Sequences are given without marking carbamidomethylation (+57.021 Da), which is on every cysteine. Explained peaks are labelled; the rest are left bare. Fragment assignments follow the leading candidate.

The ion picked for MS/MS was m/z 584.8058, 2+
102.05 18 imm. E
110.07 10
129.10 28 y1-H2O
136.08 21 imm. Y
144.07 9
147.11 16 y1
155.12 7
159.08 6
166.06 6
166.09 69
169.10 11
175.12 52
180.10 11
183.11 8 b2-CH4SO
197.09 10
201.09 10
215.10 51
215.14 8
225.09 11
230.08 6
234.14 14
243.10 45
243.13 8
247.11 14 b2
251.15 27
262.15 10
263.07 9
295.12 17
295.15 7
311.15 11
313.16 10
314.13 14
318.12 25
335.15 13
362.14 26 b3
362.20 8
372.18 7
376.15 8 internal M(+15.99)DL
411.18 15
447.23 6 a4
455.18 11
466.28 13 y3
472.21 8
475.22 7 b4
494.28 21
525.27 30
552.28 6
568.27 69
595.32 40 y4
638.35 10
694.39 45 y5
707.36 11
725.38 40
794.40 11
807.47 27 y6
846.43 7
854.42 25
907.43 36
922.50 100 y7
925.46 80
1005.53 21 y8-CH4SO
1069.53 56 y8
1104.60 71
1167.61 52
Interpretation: VM(+15.99)DLVEYRK
Estimated probability: 99%
Close rivals: none
Modified residues: oxidation on M2
Monoisotopic mass: 1167.5958 Da
Precursor error: +1.1 ppm
Explained intensity: 31%
Backbone bonds with an ion: 7 of 8
Observed mass: 1167.597 Da
Residues whose order the peaks leave open: Y7-R8

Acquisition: The sample is from Nicotiana benthamiana. Proteins were cut into peptides with trypsin. Fragments with a clear isotope pattern were recalculated as singly charged ions.